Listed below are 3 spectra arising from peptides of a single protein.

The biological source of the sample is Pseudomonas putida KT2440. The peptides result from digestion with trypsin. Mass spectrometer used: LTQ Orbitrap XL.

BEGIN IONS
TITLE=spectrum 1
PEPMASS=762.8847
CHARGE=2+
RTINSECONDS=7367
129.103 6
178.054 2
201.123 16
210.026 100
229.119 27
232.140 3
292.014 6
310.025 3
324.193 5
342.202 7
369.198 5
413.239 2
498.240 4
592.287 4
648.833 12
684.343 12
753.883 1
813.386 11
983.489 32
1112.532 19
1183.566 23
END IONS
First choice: EVIAEGLESVEHGR
Conf.: almost certain
Also possible: nothing close
Ion assignments:
y9	983.489
b2	229.119
y11	1183.566
y10	1112.532
a2	201.123
y6	684.343
y12(2+)	648.833
y7	813.386
b3	342.202
y3	369.198
b3-H2O	324.193
y11(2+)	592.287
y4	498.240
y2	232.140
b4	413.239
parent-H2O(2+)	753.883

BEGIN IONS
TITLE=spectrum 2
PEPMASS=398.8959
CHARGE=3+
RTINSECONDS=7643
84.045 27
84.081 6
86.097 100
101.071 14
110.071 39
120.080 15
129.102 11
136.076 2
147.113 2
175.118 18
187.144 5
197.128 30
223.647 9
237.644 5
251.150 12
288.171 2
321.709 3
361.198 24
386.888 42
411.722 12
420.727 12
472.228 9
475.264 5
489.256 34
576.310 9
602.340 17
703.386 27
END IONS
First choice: QLLHTLQWR
Conf.: almost certain
Also possible: nothing close
Ion assignments:
imm L/I	86.097
imm H	110.071
y3	489.256
y5	703.386
imm Q-NH3	84.045
y2	361.198
y1	175.118
y4	602.340
a1	101.071
y6-H2O(2+)	411.722
internal LH	251.150
y6(2+)	420.727
b5-NH3	576.310
y3-NH3	472.228
b4-H2O(2+)	237.644
b4-NH3	475.264
b5-H2O(2+)	288.171

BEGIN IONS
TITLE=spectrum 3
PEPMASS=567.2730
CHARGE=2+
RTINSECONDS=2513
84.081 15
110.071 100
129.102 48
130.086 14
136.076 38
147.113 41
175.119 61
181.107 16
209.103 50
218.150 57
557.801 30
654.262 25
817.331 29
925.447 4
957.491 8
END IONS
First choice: HADQAMYVAK
Conf.: almost certain
Also possible: nothing close
Ion assignments:
imm H	110.071
y2	218.150
b2	209.103
y1-H2O	129.102
y1	147.113
imm Y	136.076
b7	817.331
b6	654.262
a2	181.107
imm K-NH3	84.081
y1-NH3	130.086
y8	925.447

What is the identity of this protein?
Sensory box protein (PP_2258, Q88KN2).

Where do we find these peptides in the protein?
QLLHTLQWR (119-127), HADQAMYVAK (270-279), EVIAEGLESVEHGR (509-522).

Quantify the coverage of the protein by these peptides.
The peptides cover 33 of the 562 residues, i.e. 6%.